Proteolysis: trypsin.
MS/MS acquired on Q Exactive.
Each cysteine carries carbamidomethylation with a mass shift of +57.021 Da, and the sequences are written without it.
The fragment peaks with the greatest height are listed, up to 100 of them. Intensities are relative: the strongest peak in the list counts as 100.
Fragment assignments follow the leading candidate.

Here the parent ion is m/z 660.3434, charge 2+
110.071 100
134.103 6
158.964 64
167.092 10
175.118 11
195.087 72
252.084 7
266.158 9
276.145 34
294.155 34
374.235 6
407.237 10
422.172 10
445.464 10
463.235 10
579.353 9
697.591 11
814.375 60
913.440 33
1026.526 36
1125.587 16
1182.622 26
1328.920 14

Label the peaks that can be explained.
175.12 y1 +R, 814.38 y8, 913.44 y9 +V, 1026.53 y10 +L, 1125.59 y11 +V, 1182.62 y12 +G, 195.09 b2 +HG, 294.16 b3 +V, 407.24 b4 +L, 276.15 b3-H2O, 167.09 a2, 266.16 a3, 110.07 immonium H

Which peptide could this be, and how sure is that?
- HGVLVSAGHGTER [secure, 99%]

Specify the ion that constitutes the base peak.
Peak at m/z 110.071, assigned immonium H: the immonium ion of histidine.